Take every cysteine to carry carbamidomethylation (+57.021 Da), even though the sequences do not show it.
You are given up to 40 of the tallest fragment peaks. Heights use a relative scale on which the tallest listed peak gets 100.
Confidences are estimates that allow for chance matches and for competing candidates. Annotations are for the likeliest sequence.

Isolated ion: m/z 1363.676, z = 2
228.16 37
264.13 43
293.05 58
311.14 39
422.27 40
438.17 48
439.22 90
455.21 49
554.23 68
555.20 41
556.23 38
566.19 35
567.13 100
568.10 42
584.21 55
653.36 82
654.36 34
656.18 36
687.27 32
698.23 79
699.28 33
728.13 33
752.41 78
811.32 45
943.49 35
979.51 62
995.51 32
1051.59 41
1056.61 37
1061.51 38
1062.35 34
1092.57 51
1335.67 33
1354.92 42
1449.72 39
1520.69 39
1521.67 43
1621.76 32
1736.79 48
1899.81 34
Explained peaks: 311.14 y3 +GVK[Label:13C(6)15N(2)] | 439.22 y4 +Q | 554.23 y5 +D | 653.36 y6 +V | 752.41 y7 +V | 979.51 y9 +NL | 1092.57 y10 +L | 1449.72 y13 +DEL | 1520.69 y14 +A | 1621.76 y15 +T | 455.21 b3 +QYY | 584.21 b4 +E | 1521.67 b12 | 438.17 b3-NH3 | 566.19 b4-H2O | 567.13 b4-NH3 | 698.23 b5-NH3 | 264.13 a2 | 687.27 a5 | 811.32 b6-NH3 or y15++ | 1354.92 parent-H2O++ | 568.10 b4-NH3 M+1 | 654.36 y6 M+1 | 699.28 b5-NH3 M+1
Assignment: QYYEMLYNTADELLNLVVDQGVK[Label:13C(6)15N(2)]
Probability: 0.99
PTMs: a heavy SILAC label on K23 | Elemental formula: C116[13C]6H188N26[15N]2O40S | Matched intensity: 67% | Bond coverage: 13 of 22 | Species: Homo sapiens

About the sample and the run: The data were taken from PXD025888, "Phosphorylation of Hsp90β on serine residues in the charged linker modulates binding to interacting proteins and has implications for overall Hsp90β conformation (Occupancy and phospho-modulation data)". Species of origin: Homo sapiens. The experiment used Orbitrap Fusion as its mass spectrometer. Low-resolution MS/MS; allow 0.5 m/z on fragment masses.